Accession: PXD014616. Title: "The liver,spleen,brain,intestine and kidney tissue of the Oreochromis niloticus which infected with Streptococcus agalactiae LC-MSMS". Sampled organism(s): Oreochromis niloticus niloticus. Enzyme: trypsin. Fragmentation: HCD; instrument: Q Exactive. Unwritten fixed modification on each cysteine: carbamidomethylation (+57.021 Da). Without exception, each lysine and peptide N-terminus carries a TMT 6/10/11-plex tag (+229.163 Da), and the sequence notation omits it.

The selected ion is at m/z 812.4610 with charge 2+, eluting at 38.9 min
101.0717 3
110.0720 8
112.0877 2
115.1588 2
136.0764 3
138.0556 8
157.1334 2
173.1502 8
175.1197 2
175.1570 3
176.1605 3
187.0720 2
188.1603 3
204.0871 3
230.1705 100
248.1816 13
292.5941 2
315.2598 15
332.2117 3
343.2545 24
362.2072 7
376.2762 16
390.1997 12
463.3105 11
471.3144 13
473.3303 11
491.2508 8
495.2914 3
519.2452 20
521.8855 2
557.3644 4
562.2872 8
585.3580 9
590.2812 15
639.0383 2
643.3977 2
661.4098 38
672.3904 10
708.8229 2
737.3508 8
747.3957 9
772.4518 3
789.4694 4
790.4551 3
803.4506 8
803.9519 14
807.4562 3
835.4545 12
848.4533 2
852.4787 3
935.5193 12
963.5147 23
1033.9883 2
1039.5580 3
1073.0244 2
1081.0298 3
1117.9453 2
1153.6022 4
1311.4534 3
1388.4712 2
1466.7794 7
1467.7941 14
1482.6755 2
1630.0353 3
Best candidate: LQNSYQPTSK - 99%
Modifications: only the fixed ones; Molecular formula: C66[13C]8H120N16[15N]2O22; Mass error: +2.5 ppm; Matched intensity: 59%; Bonds covered: 8 of 9; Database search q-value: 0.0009; Organism: Oreochromis niloticus; Residues whose order the peaks leave open: P7-T8
Identified fragments: 101.0717 is imm(Q) | 136.0764 is imm(Y) | 230.1705 is cleaved tag | 315.2598 is a1+ | 343.2545 is b1+ | 376.2762 is y1+ | 463.3105 is y2+ | 471.3144 is b2+ | 557.3644 is a3+ | 585.3580 is b3+ | 643.3977 is y4-H2O+ | 661.4098 is y4+ | 672.3904 is b4+ | 789.4694 is y5+ | 803.4506 is parent-H2O++ | 803.9519 is parent-NH3++ | 807.4562 is a5+ | 835.4545 is b5+ | 935.5193 is a6+ | 963.5147 is b6+ | 1039.5580 is y7+ | 1153.6022 is y8+